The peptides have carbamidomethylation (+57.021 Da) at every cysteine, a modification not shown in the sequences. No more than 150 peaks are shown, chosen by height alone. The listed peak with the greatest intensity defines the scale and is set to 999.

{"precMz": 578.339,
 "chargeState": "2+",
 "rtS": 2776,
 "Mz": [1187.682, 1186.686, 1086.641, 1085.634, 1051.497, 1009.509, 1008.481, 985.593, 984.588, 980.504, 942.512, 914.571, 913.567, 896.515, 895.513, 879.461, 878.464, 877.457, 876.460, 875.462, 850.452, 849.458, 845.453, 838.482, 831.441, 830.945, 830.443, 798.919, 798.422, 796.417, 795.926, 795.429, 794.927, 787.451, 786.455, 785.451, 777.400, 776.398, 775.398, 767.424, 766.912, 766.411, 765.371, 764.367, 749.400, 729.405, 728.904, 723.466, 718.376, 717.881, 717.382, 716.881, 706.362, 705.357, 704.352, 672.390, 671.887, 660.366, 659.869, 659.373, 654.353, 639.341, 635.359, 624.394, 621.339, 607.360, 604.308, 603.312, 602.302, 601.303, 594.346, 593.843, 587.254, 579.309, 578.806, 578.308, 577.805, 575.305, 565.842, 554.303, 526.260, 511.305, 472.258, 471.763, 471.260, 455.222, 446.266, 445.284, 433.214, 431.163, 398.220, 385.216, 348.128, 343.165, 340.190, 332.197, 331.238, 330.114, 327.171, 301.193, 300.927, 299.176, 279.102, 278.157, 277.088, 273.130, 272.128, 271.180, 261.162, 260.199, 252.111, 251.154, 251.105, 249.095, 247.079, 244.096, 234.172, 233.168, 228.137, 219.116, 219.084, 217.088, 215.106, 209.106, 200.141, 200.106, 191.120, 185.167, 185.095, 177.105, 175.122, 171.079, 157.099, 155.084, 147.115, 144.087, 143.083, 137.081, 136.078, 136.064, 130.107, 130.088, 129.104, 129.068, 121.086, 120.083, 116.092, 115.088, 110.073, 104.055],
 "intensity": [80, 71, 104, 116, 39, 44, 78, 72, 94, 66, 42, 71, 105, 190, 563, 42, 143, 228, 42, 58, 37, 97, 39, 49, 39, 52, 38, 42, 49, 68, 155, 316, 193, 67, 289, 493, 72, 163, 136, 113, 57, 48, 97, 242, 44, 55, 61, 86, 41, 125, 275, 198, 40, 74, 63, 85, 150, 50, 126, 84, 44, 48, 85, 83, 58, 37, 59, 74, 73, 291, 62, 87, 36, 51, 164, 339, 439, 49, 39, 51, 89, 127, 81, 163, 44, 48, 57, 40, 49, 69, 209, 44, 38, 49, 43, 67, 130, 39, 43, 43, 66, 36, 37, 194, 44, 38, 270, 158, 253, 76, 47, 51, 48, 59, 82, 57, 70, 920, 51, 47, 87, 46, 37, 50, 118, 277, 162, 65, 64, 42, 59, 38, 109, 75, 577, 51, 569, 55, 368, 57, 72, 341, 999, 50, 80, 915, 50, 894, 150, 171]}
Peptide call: FIGDVILHNK
Est. probability: 99%
Bond coverage: 8 of 9
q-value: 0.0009
Measured neutral mass: 1154.663 Da
Fragment assignments: {"147.115": "y1 +K", "398.220": "y3 +HN", "511.305": "y4 +L", "624.394": "y5 +I", "723.466": "y6 +V", "838.482": "y7 +D", "261.162": "b2 +FI", "433.214": "b4 +GD", "895.513": "b8", "129.104": "y1-H2O", "130.088": "y1-NH3", "607.360": "y5-NH3", "233.168": "a2", "272.128": "int GDV", "385.216": "int IGDV", "110.073": "imm. H", "120.083": "imm. F", "121.086": "imm. F isotope", "130.107": "y1-H2O isotope", "234.172": "a2 isotope", "273.130": "int GDV isotope", "896.515": "b8 isotope"}
Likely also present: AAGVDMTTAKPIEDALK, charge 3, m/z 577.65; its peaks: b2 143.083, b3 200.106, y2 260.199, b4 299.176, y3 331.238, y4 446.266, y7 785.451, y9 984.588, y10 1085.634, y11 1186.686

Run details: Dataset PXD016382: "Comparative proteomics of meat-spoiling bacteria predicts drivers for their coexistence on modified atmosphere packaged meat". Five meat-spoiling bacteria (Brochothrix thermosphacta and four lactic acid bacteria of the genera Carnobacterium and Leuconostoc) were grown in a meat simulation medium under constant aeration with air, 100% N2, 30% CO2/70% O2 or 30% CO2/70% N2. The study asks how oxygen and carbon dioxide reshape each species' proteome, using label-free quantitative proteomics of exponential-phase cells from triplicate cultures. Experimental condition: material: bacterial cells; medium: meat simulation medium; time: exponential growth phase. The peptides come from proteins digested with trypsin. The fragmentation method was HCD, and the measurements were made on Q Exactive HF-X.